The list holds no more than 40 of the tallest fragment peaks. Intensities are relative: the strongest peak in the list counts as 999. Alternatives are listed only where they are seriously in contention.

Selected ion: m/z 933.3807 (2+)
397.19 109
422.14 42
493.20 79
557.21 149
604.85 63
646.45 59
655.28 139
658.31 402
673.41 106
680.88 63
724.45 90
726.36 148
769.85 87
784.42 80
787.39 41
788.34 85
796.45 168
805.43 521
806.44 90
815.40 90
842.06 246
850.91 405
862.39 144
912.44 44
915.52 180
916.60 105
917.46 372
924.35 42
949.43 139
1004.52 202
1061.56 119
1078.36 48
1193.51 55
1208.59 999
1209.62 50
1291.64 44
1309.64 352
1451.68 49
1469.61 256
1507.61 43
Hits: {"[TMT6plex]-EANEDESGFTC[Carbamidomethyl]C[Carbamidomethyl]AF": 0.99}
Monoisotopic mass: 1864.7447 Da | Error: +1.2 ppm | Share of listed intensity explained: 70% | From protein: DDB1- and CUL4-associated factor 1 (DCAF1, Q9Y4B6) | Residues the ladder does not order: A2-E4, C12-F14
Fragment annotation: 397.19 = y3+, 557.21 = y4+, 655.28 = b4-H2O+, 658.31 = y5+, 673.41 = b4+, 787.39 = y6-H2O+, 788.34 = b5+, 805.43 = y6+, 806.44 = y6+ M+1, 862.39 = y7+, 917.46 = b6+, 924.35 = precursor-H2O++, 949.43 = y8+, 1004.52 = b7+, 1061.56 = b8+, 1078.36 = y9+, 1193.51 = y10+, 1208.59 = b9+, 1209.62 = b9+ M+1, 1291.64 = b10-H2O+, 1309.64 = b10+, 1451.68 = b11-H2O+, 1469.61 = b11+, 1507.61 = y13+

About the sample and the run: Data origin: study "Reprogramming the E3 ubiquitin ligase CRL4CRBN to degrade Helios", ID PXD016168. Sample source (organism): Homo sapiens. Sample conditions: run type: fraction series; strain: Jurkat; material: cells; health: T-cell acute lymphoblastic leukemia cell line; time: 4 hours; tmt channels: vehicle (DMSO) x3, ALV1 1 µM, ALV2 1 µM; fraction: 19. The protein sample was treated with trypsin for digestion. Precursors were fragmented using CID; instrument: Orbitrap Fusion Lumos. MS2 resolution: low (0.5 m/z tolerance).